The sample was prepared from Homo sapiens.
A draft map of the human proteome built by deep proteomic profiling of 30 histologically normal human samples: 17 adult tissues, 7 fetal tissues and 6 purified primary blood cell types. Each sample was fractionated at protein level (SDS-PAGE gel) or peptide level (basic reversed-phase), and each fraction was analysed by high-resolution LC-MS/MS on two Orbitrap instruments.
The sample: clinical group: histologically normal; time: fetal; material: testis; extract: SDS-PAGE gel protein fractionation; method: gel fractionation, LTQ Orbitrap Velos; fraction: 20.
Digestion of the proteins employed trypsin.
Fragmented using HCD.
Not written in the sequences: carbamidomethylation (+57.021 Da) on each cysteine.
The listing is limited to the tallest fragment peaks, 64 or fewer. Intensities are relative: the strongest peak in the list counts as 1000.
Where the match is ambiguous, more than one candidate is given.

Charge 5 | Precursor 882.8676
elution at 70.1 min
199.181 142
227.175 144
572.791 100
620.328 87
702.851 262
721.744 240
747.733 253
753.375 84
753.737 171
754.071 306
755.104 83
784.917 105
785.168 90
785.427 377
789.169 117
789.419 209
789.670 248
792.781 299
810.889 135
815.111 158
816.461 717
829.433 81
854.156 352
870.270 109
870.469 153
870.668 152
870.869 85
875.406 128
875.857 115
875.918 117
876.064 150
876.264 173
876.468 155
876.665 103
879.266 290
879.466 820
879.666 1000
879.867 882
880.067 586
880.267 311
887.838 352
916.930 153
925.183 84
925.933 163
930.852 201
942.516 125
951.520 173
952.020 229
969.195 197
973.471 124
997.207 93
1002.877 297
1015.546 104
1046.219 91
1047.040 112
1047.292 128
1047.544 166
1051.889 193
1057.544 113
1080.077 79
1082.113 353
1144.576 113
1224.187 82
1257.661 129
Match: LLESKEELDSLM(ox)TDETIANVPILILGNKIDRPEAISEER 0.90
Modified residues: oxidation on M12; Molecular formula: C190H321N49O68S; Error: +2.9 ppm; Bonds covered: 14 of 38; Organism: Homo sapiens; Stretches of unproven order: E3-E7, N19-V20, P21-R39
Peak assignments: 879.666 parent-NH3^5+ iso1, 879.867 parent-NH3^5+ iso2, 879.466 parent-NH3^5+, 816.461 y22^3+, 880.067 parent-NH3^5+ iso3, 1082.113 y19^2+, 854.156 y23^3+, 887.838 y24^3+, 792.781 y21^3+, 1002.877 y27^3+, 879.266 parent-H2O^5+, 702.851 b12^2+, 721.744 y19^3+, 930.852 y25^3+, 969.195 y26^3+, 1051.889 y28^3+, 925.933 b16^2+, 916.930 b16-H2O^2+, 227.175 b2, 199.181 a2, 810.889 b14^2+, 1257.661 b11, 875.406 b15^2+, 942.516 b8, 973.471 b17-H2O^2+, 1057.544 b9, 1144.576 b10, 572.791 b10^2+, 620.328 b11-H2O^2+, 753.375 b13^2+, 1224.187 y22^2+, 829.433 b7